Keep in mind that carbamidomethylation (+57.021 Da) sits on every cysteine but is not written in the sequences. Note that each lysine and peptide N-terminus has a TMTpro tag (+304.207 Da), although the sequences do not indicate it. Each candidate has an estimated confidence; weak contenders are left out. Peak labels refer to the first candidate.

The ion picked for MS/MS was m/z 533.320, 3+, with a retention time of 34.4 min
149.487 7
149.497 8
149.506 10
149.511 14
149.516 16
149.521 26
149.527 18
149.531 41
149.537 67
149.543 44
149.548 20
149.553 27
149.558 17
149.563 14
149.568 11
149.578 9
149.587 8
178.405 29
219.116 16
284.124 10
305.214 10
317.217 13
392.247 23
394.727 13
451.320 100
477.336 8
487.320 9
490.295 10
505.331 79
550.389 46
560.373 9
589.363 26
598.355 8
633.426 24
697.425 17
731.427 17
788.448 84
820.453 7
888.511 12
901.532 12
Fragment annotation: 451.320 y1, 550.389 y2, 697.425 y3, 392.247 b1, 505.331 b2, 731.427 b4, 788.448 b5, 901.532 b6, 633.426 y3-64, 487.320 b2-18, 477.336 a2, 284.124 internal PEG, 305.214 tag ion
Sequence: SLPEGIM(+15.99)VK (very strong)
PTMs: oxidation on M7 | Monoisotopic mass: 1596.9406 Da | Intensity explained: 47% | Bond coverage: 7 of 8 | Protein match: (E3-independent) E2 ubiquitin-conjugating enzyme (UBE2O, Q9C0C9) | Protein positions: 968-976

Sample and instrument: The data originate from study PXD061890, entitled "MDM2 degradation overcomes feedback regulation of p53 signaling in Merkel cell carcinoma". Taxon: Homo sapiens. The digest was prepared with trypsin. Instrument and fragmentation method: Orbitrap Fusion Lumos, HCD.